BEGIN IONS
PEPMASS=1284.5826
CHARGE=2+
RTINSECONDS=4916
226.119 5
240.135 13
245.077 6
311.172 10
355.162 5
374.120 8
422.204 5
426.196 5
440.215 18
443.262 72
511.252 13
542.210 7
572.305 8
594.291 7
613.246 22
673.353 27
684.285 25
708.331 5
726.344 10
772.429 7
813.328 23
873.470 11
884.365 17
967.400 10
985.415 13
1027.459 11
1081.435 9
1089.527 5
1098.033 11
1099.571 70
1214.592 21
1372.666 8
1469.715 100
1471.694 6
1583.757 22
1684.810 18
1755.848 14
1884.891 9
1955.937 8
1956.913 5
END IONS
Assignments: y4 at 443.262 | y5 at 572.305 | y6 at 673.353 | y7 at 772.429 | y8 at 873.470 | y10 at 1099.571 | y11 at 1214.592 | y13 at 1372.666 | y14 at 1469.715 | y15 at 1583.757 | y16 at 1684.810 | y17 at 1755.848 | y18 at 1884.891 | y19 at 1955.937 | y22²⁺ at 1098.033 | b2 at 245.077 | b3 at 374.120 | b5 at 542.210 | b6 at 613.246 | b7 at 684.285 | b8 at 813.328 | b9 at 884.365 | b10 at 985.415 | b10-H2O at 967.400 | int. PQ at 226.119 | int. PAA at 240.135 | int. PAAA at 311.172 | int. EPQ at 355.162 | int. EPQA at 426.196 | int. PAAAE at 440.215 | int. PAAAEA at 511.252
Best match: DEEPAAAEATNPSADPETVTEPQAK, probability 99%
Modifications: none
Formula: C106H166N28O46
Calculated mass: 2567.1511 Da
Backbone bonds with an ion: 17 of 24
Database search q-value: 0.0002

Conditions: Protease used: trypsin. Data were collected with HCD fragmentation on Q Exactive.